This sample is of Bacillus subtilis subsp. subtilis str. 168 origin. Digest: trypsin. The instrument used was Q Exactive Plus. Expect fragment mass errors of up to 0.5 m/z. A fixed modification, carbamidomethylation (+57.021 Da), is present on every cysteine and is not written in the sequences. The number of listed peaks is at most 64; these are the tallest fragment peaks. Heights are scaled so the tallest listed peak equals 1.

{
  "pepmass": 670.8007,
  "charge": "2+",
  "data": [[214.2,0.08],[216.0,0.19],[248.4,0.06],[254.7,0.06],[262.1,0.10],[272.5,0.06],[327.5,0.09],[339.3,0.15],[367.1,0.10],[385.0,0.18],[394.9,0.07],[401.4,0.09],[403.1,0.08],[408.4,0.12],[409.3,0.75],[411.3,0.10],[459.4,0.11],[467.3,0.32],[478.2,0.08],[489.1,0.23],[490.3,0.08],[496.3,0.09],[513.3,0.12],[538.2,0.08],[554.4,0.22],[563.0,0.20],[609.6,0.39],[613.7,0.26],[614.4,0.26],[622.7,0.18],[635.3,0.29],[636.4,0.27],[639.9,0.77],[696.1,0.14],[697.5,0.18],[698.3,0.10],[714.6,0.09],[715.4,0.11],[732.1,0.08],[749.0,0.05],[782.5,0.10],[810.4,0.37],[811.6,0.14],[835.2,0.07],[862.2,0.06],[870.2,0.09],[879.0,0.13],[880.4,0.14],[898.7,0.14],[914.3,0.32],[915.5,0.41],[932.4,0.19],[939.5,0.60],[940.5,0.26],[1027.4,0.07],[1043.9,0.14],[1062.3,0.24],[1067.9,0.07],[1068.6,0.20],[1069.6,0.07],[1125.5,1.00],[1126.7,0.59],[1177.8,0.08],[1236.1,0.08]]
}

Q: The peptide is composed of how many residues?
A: It contains 12 residues.

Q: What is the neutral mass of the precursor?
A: (m/z − 1.00728) × 2 = 1339.587 Da.

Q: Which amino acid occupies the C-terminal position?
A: K = lysine.

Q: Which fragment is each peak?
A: 262.1 y2; 409.3 y3; 609.6 y5; 810.4 y7; 939.5 y8; 1068.6 y9; 1125.5 y10; 216.0 b2; 732.1 b7; 932.4 b9; 385.0 b4-NH3; 513.3 b5-H2O; 715.4 b7-NH3; 914.3 b9-H2O; 940.5 y8+i; 1069.6 y9+i; 1126.7 y10+i

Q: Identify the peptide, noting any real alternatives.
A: NTGEENSSIFDK
How sure: 0.99

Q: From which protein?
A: Uncharacterized membrane protein YobI (yobI, O34784), residues 228 to 239.